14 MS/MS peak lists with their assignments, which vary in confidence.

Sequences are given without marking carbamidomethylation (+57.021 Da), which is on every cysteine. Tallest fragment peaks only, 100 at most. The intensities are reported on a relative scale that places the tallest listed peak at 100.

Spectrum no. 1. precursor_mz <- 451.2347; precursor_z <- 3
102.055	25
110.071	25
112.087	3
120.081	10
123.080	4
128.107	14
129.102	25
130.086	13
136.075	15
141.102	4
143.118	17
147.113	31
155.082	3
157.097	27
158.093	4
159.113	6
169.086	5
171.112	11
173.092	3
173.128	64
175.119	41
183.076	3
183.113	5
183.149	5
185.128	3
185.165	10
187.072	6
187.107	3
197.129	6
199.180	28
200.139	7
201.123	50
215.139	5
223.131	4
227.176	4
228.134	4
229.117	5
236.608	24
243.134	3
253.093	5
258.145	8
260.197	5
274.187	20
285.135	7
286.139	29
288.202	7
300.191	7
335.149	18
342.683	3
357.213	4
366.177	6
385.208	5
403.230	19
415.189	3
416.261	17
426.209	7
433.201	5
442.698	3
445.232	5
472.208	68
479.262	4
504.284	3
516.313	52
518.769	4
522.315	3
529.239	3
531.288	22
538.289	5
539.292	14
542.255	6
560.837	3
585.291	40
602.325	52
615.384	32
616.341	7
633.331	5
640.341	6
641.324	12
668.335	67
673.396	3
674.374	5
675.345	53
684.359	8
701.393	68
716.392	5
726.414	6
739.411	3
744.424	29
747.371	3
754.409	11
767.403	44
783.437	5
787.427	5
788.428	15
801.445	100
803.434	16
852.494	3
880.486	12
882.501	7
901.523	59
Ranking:
#1 [Delta:H(2)C(2)]-NRELEVIHCR [speculative, 30%]
Precursor neutral mass: 1350.682 Da
Peaks accounted for: imm E at 102.06 | imm H at 110.07 | imm R-NH3 at 112.09 | y(1)-NH3 at 158.09 | y(1) at 175.12 | y(3)^2 at 236.61 | y(2) at 335.15 | y(5)^2 at 342.68 | b(3) at 426.21 | p-H2O^3 at 445.23 | y(3) at 472.21 | internal-EVIH at 479.26 | b(4) at 539.29 | y(4) at 585.29 | a(5) at 640.34 | b(5) at 668.34 | y(5) at 684.36 | a(6) at 739.41 | b(6) at 767.40 | a(7) at 852.49 | b(7) at 880.49

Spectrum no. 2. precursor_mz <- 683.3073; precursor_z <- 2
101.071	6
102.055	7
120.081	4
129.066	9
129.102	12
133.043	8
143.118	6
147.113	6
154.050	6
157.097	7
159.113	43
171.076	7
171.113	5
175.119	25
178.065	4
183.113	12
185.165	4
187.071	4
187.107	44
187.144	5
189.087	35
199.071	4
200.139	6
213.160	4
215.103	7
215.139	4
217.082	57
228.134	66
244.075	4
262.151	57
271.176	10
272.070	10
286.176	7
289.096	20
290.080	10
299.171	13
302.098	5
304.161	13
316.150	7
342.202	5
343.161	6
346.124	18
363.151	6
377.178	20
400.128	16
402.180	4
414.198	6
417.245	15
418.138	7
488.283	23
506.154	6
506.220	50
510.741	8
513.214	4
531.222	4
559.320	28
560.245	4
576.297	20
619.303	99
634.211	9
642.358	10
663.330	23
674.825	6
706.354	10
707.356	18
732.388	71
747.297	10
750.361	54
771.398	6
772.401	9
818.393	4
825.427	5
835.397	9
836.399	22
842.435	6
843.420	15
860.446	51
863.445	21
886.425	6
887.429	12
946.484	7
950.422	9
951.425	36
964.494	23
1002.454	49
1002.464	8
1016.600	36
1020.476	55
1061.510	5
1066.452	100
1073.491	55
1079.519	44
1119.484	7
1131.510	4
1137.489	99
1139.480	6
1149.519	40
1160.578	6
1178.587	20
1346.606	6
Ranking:
#1 SEECQIIEDSR [good, 90%]
Calculated mass: 1364.5878 Da | Share of listed intensity explained: 37% | Precursor neutral mass: 1364.600 Da
Peaks accounted for: imm Q at 101.07 | imm E at 102.06 | imm C(cam) at 133.04 | y(1) at 175.12 | a(2) at 189.09 | b(2)-H2O at 199.07 | b(2) at 217.08 | y(2) at 262.15 | b(3) at 346.12 | y(3) at 377.18 | internal-ECQ-H2O at 400.13 | internal-CQI at 402.18 | internal-ECQ at 418.14 | b(4) at 506.15 | y(4) at 506.22 | y(8)^2 at 510.74 | internal-ECQI at 531.22 | y(5) at 619.30 | b(5) at 634.21 | y(6) at 732.39 | b(6) at 747.30 | y(7)-H2O at 842.44 | y(7)-NH3 at 843.42 | y(7) at 860.45 | y(8)-H2O at 1002.46 | y(8) at 1020.48 | y(9)-H2O at 1131.51 | y(9) at 1149.52

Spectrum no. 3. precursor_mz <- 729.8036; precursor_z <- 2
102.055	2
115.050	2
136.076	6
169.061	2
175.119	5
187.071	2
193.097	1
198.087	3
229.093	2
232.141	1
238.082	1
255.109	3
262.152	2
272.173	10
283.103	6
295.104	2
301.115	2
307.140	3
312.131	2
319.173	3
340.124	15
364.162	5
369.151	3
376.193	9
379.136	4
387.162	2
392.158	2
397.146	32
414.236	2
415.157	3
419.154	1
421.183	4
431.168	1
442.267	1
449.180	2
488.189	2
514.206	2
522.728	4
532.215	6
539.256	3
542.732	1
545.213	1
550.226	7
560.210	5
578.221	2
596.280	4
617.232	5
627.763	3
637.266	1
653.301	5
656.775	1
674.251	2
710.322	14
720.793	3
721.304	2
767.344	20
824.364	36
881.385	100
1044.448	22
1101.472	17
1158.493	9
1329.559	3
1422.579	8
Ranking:
#1 EGGGGGYGGGGGGYGSGR [fair, 75%]
Precursor neutral mass: 1457.593 Da
Peaks accounted for: a(1) at 102.06 | internal-GG at 115.05 | imm Y at 136.08 | b(2)-H2O at 169.06 | y(1) at 175.12 | b(2) at 187.07 | internal-GGGG at 229.09 | y(2) at 232.14 | b(4)-H2O at 283.10 | b(4) at 301.12 | y(3) at 319.17 | b(5)-H2O at 340.12 | y(4) at 376.19 | a(6) at 387.16 | b(6)-H2O at 397.15 | b(6) at 415.16 | y(12)^2 at 522.73 | y(5) at 539.26 | y(13)-NH3^2 at 542.73 | a(7) at 550.23 | b(7)-H2O at 560.21 | b(7) at 578.22 | y(6) at 596.28 | b(8)-H2O at 617.23 | y(16)-H2O^2 at 627.76 | y(7) at 653.30 | y(17)-NH3^2 at 656.78 | b(9)-H2O at 674.25 | y(8) at 710.32 | p-H2O^2 at 720.79 | y(9) at 767.34 | y(10) at 824.36 | y(11) at 881.39 | y(12) at 1044.45 | y(13) at 1101.47 | y(14) at 1158.49 | y(17) at 1329.56

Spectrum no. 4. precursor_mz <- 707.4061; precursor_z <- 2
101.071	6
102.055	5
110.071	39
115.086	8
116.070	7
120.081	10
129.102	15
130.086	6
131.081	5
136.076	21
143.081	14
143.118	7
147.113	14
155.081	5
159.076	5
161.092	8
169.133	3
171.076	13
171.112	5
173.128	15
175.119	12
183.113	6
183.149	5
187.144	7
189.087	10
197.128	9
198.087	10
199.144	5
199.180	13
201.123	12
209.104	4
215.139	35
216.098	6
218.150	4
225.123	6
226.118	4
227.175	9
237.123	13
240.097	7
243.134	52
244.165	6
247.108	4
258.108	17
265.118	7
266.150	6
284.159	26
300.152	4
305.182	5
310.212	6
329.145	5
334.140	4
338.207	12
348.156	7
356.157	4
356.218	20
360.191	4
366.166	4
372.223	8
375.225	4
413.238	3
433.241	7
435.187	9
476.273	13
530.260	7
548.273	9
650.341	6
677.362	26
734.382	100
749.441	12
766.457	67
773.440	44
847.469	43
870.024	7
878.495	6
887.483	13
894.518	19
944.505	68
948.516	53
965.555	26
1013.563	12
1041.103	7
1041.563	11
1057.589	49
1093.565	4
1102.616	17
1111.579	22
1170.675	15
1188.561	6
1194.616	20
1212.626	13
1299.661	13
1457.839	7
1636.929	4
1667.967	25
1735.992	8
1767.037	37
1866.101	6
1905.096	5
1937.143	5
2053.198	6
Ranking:
#1 ELILGNPTVTVEK at M+1 [firm, 99%]
Calculated mass: 1411.7922 Da | Share of listed intensity explained: 26% | Precursor neutral mass: 1412.798 Da (M+1 peak)
Peaks accounted for: a(1) at 102.06 | y(1)-H2O at 129.10 | y(1)-NH3 at 130.09 | y(1) at 147.11 | a(2) at 215.14 | b(2)-H2O at 225.12 | b(2) at 243.13 | b(3)-H2O at 338.21 | b(3) at 356.22 | y(3) at 375.23 | y(4) at 476.27 | y(7) at 773.44 | y(8) at 887.48 | y(9) at 944.51 | y(10) at 1057.59 | y(11) at 1170.68

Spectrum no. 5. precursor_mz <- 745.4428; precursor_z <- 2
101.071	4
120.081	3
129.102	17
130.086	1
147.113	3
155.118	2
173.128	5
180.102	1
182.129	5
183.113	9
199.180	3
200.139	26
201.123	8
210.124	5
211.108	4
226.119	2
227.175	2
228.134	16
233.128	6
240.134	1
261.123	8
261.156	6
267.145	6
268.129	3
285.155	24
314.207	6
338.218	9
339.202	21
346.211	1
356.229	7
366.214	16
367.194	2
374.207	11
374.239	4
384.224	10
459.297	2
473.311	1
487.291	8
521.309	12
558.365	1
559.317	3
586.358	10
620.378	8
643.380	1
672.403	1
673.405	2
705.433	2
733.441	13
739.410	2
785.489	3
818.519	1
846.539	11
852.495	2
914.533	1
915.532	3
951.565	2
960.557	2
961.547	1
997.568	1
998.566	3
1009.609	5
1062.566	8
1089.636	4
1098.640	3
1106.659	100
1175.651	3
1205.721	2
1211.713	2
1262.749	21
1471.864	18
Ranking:
#1 SLLITKATAASGVEK at M+1 [tentative, 45%]
Precursor neutral mass: 1488.871 Da (M+1 peak)
Peaks accounted for: y(1)-H2O at 129.10 | y(1)-NH3 at 130.09 | y(1) at 147.11 | a(2) at 173.13 | b(2)-H2O at 183.11 | b(2) at 201.12 | b(3) at 314.21 | y(10) at 961.55 | y(11) at 1062.57 | y(12) at 1175.65

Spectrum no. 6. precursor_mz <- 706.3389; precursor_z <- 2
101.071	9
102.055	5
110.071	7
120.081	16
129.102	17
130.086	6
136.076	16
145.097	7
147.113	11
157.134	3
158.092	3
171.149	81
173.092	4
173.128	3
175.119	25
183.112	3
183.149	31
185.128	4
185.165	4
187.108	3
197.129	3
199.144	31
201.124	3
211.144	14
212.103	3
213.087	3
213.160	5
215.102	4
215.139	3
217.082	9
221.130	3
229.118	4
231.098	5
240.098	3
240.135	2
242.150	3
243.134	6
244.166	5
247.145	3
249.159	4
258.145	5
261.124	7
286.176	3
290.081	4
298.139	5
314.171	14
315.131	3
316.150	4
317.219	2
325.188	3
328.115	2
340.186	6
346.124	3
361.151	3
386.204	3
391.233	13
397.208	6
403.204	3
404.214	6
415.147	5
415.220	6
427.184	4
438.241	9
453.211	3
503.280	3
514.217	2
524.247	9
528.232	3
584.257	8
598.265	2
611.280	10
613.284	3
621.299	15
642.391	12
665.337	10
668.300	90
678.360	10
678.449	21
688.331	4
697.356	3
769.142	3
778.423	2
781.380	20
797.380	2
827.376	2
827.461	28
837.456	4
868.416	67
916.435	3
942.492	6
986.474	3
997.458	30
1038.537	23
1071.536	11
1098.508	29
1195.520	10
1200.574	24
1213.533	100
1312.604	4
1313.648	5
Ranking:
#1 VVDTQ[Deamidated]SIGSAYDR [firm, 99%]
Calculated mass: 1410.6627 Da | Share of listed intensity explained: 57% | Precursor neutral mass: 1410.663 Da
Peaks accounted for: imm Y at 136.08 | y(1)-NH3 at 158.09 | a(2) at 171.15 | internal-SI-CO at 173.13 | y(1) at 175.12 | internal-SI-H2O at 183.11 | internal-VD-CO at 187.11 | b(2) at 199.14 | internal-SI at 201.12 | internal-TQ[Deamidated]-H2O at 213.09 | internal-VD at 215.10 | internal-DT at 217.08 | internal-TQ[Deamidated] at 231.10 | internal-SIG-H2O at 240.14 | internal-SIG at 258.15 | a(3) at 286.18 | internal-VDT-H2O at 298.14 | b(3) at 314.17 | internal-VDT at 316.15 | internal-DTQ[Deamidated]-H2O at 328.12 | internal-DTQ[Deamidated] at 346.12 | b(4)-H2O at 397.21 | b(4) at 415.22 | y(3) at 453.21 | y(4) at 524.25 | y(11)-H2O^2 at 598.27 | y(5) at 611.28 | b(6)-H2O at 613.28 | y(6) at 668.30 | y(7) at 781.38 | y(8) at 868.42 | y(9) at 997.46 | y(10) at 1098.51 | y(11)-H2O at 1195.52 | y(11) at 1213.53 | y(12) at 1312.60

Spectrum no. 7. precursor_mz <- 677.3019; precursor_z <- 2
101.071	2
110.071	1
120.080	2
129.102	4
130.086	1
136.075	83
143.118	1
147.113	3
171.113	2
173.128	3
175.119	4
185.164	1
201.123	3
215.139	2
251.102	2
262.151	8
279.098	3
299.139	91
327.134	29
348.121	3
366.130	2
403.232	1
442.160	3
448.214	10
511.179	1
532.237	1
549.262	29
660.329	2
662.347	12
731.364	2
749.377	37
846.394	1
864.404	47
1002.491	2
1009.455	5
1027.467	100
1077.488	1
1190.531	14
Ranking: unassigned
Precursor neutral mass: 1352.589 Da

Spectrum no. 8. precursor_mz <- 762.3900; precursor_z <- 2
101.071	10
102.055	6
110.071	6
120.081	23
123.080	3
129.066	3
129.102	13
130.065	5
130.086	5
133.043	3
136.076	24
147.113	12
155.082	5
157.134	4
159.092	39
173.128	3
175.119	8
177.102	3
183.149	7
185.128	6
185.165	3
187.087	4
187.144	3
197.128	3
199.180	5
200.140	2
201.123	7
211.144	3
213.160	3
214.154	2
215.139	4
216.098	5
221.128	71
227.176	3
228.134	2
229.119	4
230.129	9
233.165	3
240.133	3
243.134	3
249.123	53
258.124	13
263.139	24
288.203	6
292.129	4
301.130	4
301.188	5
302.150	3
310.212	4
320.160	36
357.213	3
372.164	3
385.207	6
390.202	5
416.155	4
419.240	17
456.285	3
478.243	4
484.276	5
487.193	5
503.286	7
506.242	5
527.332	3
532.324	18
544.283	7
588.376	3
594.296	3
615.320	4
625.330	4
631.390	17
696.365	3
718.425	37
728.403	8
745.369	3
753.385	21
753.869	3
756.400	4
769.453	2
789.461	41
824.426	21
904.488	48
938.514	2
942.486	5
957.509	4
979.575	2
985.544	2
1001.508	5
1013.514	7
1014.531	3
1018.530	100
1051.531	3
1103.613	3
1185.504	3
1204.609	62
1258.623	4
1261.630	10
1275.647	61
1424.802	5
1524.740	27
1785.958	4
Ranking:
#1 TFAWNDASVLRPF [good, 90%]
Calculated mass: 1522.7569 Da | Share of listed intensity explained: 67% | Precursor neutral mass: 1522.765 Da | Termini: one end was not made by the enzyme
Peaks accounted for: imm F at 120.08 | imm W at 159.09 | internal-VL-CO at 185.17 | internal-VL at 213.16 | a(2) at 221.13 | internal-AW-CO at 230.13 | b(2) at 249.12 | internal-AW at 258.12 | y(2) at 263.14 | internal-WN at 301.13 | b(3)-H2O at 302.15 | b(3) at 320.16 | internal-AWN at 372.16 | internal-WND at 416.16 | y(3) at 419.24 | a(4) at 478.24 | internal-AWND at 487.19 | b(4) at 506.24 | y(4) at 532.32 | y(10)-NH3^2 at 594.30 | y(5) at 631.39 | y(6) at 718.43 | p-H2O^2 at 753.39 | p-NH3^2 at 753.87 | y(7) at 789.46 | y(8) at 904.49 | y(9)-NH3 at 1001.51 | y(9) at 1018.53 | y(10) at 1204.61 | y(11)-NH3 at 1258.62 | b(11) at 1261.63 | y(11) at 1275.65

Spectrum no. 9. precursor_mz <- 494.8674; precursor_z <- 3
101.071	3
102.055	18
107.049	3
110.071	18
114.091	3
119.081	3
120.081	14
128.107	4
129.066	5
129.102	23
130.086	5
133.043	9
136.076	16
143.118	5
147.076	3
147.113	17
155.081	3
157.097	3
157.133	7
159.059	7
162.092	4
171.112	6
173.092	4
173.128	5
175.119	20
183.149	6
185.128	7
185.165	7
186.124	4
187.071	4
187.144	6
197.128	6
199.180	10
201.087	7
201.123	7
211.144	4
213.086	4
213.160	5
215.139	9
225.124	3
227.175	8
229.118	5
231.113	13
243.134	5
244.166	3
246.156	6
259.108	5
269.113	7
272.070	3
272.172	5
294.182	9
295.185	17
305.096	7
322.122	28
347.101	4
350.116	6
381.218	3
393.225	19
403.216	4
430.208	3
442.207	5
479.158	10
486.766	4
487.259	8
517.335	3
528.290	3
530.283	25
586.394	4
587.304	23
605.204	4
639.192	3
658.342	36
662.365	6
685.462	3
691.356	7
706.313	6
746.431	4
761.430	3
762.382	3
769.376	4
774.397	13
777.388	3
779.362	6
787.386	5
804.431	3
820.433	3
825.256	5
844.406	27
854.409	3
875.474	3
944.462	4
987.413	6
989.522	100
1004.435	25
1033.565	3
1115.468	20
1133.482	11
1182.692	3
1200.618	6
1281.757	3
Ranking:
#1 [Delta:H(2)C(2)]-CYECGEAGHFAR [good, 90%]
Calculated mass: 1481.5816 Da | Share of listed intensity explained: 42% | Precursor neutral mass: 1481.580 Da
Peaks accounted for: imm E at 102.06 | imm H at 110.07 | imm F at 120.08 | imm C(cam) at 133.04 | imm Y at 136.08 | a(1) at 159.06 | y(1) at 175.12 | y(2) at 246.16 | a(2) at 322.12 | internal-ECG at 347.10 | b(2) at 350.12 | y(3) at 393.23 | b(3) at 479.16 | y(4) at 530.28 | y(5) at 587.30 | b(4) at 639.19 | y(6) at 658.34 | y(7)-H2O at 769.38 | y(7) at 787.39 | b(6) at 825.26 | y(8) at 844.41 | y(9)-NH3 at 987.41 | y(9) at 1004.44 | y(10)-H2O at 1115.47 | y(10) at 1133.48

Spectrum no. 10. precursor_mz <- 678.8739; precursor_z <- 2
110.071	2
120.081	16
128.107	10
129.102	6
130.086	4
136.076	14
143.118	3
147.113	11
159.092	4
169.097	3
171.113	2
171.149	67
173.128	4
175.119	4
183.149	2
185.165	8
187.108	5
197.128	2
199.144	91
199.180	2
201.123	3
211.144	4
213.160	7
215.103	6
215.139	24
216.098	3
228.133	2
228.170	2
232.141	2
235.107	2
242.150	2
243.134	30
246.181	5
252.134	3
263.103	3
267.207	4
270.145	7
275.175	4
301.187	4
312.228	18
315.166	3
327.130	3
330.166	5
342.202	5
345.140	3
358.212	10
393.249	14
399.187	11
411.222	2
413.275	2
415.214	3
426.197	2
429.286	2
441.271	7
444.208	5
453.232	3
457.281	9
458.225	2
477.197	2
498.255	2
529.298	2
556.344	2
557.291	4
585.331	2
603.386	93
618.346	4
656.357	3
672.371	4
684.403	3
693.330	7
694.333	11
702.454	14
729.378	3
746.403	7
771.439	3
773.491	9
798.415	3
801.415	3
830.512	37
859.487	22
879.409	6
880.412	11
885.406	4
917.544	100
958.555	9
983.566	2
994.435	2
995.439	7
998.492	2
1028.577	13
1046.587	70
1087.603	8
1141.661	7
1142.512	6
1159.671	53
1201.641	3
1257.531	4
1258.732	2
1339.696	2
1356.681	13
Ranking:
#1 [Acetyl]-INEVLQAEASLK [tentative, 40%]
Precursor neutral mass: 1355.733 Da
Peaks accounted for: a(1) at 128.11 | y(1)-H2O at 129.10 | y(1)-NH3 at 130.09 | y(1) at 147.11 | a(2) at 242.15 | b(2)-H2O at 252.13 | b(2) at 270.15 | b(3) at 399.19 | b(4) at 498.26 | y(5)-H2O at 529.30 | y(6) at 618.35 | y(7)-NH3 at 729.38 | y(7) at 746.40 | y(8) at 859.49 | y(9) at 958.56 | y(10) at 1087.60 | y(11) at 1201.64

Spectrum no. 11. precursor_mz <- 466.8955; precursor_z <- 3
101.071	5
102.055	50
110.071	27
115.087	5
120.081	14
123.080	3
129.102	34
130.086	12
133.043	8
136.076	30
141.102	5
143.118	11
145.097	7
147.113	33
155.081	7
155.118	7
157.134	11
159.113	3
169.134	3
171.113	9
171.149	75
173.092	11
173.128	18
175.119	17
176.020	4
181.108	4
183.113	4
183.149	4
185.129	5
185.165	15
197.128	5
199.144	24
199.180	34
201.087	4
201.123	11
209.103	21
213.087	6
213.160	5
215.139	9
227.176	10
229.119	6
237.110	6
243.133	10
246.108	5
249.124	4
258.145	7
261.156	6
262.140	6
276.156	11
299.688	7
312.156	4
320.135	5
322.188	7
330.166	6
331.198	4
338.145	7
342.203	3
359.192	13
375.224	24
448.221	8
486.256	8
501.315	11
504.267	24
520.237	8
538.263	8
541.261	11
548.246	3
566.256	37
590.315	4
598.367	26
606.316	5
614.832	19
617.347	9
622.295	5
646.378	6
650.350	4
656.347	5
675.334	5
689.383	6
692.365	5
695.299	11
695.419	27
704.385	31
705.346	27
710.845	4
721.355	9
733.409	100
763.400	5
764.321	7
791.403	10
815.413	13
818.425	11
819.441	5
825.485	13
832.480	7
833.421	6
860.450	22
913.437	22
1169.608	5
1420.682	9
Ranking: none found
Precursor neutral mass: 1397.665 Da

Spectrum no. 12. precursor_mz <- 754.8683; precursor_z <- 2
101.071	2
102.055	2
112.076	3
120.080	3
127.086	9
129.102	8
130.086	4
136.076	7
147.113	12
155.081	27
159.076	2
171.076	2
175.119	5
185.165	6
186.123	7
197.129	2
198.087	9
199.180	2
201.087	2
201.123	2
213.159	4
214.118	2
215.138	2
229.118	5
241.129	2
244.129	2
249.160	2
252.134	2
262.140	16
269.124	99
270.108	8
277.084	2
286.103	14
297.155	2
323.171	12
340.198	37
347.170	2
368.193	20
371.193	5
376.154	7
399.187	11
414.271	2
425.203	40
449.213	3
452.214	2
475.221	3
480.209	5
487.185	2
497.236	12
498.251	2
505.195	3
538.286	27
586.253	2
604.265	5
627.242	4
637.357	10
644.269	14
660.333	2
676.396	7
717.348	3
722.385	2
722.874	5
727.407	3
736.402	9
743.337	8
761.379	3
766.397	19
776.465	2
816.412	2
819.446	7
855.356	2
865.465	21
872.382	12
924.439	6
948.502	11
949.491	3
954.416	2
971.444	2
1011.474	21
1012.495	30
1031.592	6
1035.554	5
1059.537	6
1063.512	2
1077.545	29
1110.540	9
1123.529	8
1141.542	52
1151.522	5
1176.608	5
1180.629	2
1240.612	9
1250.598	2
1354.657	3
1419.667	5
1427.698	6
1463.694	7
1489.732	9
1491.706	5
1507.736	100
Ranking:
#1 [Delta:H(2)C(2)]-AGNVEM[Oxidation]VEVIYDK [fair, 80%]
Precursor neutral mass: 1507.722 Da
Peaks accounted for: imm E at 102.06 | a(2) at 127.09 | y(1)-H2O at 129.10 | y(1)-NH3 at 130.09 | imm Y at 136.08 | y(1) at 147.11 | b(2) at 155.08 | internal-VI-CO at 185.17 | internal-NV-CO at 186.12 | internal-VE-CO at 201.12 | internal-VI at 213.16 | internal-NV at 214.12 | internal-VE at 229.12 | a(3) at 241.13 | y(2)-H2O at 244.13 | y(2) at 262.14 | b(3) at 269.12 | internal-EM[Oxidation] at 277.08 | a(4) at 340.20 | b(4) at 368.19 | internal-VEM[Oxidation] at 376.15 | y(3) at 425.20 | internal-VEM[Oxidation]V at 475.22 | b(5)-NH3 at 480.21 | b(5) at 497.24 | internal-EM[Oxidation]VE at 505.20 | y(4) at 538.29 | b(6)-NH3 at 627.24 | y(5) at 637.36 | b(6) at 644.27 | p-CH4SO^2 at 722.87 | b(7) at 743.34 | y(6) at 766.40 | b(8)-NH3 at 855.36 | y(7) at 865.47 | b(8) at 872.38 | y(8)-CH4SO at 948.50 | b(9)-NH3 at 954.42 | b(9) at 971.44 | y(8) at 1012.50 | y(9)-CH4SO at 1077.55 | y(9)-H2O at 1123.53 | y(9) at 1141.54 | y(10)-CH4SO at 1176.61 | y(10) at 1240.61 | y(11) at 1354.66

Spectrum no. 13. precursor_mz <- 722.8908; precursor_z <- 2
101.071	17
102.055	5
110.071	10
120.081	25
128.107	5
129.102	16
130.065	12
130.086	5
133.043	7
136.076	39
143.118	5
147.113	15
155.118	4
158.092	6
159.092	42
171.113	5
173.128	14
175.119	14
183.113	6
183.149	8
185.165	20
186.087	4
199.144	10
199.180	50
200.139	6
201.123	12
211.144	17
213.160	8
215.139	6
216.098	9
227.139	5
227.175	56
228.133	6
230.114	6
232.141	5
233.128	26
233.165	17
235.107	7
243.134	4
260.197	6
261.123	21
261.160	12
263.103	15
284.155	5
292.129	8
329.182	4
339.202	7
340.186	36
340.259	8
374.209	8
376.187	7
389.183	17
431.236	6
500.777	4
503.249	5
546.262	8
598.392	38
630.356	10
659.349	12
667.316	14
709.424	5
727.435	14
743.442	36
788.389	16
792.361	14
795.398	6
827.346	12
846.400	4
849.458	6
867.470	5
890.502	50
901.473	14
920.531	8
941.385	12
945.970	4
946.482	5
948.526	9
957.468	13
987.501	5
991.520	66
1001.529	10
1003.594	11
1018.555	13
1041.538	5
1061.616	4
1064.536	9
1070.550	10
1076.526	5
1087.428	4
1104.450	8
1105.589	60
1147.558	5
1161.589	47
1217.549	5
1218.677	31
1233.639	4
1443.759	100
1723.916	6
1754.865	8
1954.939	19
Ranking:
#1 LGIPYIELN[Deamidated]AQGR [good, 85%]
Calculated mass: 1443.7722 Da | Share of listed intensity explained: 14% | Precursor neutral mass: 1443.767 Da
Peaks accounted for: imm Q at 101.07 | imm E at 102.06 | imm Y at 136.08 | a(2) at 143.12 | y(1)-NH3 at 158.09 | b(2) at 171.11 | y(1) at 175.12 | y(2) at 232.14 | y(4) at 431.24 | y(5) at 546.26 | y(6) at 659.35 | y(7) at 788.39 | y(8) at 901.47 | y(9) at 1064.54 | y(10) at 1161.59

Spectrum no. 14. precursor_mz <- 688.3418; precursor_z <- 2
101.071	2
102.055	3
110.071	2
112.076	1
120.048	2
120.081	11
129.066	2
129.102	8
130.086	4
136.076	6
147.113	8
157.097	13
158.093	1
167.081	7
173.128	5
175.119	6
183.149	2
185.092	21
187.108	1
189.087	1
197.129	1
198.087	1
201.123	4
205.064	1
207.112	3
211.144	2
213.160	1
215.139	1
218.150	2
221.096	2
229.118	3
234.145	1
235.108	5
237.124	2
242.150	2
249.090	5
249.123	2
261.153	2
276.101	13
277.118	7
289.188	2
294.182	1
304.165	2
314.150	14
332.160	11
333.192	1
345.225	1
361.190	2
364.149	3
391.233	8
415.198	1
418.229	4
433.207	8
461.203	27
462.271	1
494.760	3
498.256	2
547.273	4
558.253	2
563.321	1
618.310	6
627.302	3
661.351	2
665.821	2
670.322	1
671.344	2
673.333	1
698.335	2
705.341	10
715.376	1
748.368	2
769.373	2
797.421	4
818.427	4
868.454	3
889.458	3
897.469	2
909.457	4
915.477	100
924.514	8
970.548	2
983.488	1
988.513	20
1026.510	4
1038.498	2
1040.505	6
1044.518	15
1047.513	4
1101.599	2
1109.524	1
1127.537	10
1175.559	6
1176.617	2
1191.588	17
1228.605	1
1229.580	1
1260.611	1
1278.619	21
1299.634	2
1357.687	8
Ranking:
#1 PSFEPLSAEEAAK [firm, 99%]
Calculated mass: 1374.6667 Da | Share of listed intensity explained: 66% | Precursor neutral mass: 1374.669 Da
Peaks accounted for: imm E at 102.06 | imm F at 120.08 | y(1)-H2O at 129.10 | y(1)-NH3 at 130.09 | y(1) at 147.11 | a(2) at 157.10 | b(2)-H2O at 167.08 | internal-PL-CO at 183.15 | b(2) at 185.09 | y(2)-NH3 at 201.12 | internal-SF-CO at 207.11 | internal-PL at 211.14 | y(2) at 218.15 | internal-SF at 235.11 | internal-FE-CO at 249.12 | internal-FE at 277.12 | y(3) at 289.19 | a(3) at 304.17 | b(3)-H2O at 314.15 | b(3) at 332.16 | internal-SFE at 364.15 | y(4) at 418.23 | a(4) at 433.21 | b(4) at 461.20 | internal-PLSAE at 498.26 | y(5) at 547.27 | b(5) at 558.25 | y(6) at 618.31 | internal-PLSAEE at 627.30 | b(6) at 671.34 | y(7) at 705.34 | y(8) at 818.43 | y(9)-H2O at 897.47 | y(9) at 915.48 | y(10)-H2O at 1026.51 | y(10) at 1044.52 | y(11) at 1191.59 | y(12)-H2O at 1260.61 | y(12) at 1278.62

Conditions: Organism: Nicotiana benthamiana. Digested with trypsin. Fragments with a clear isotope pattern were recalculated as singly charged ions.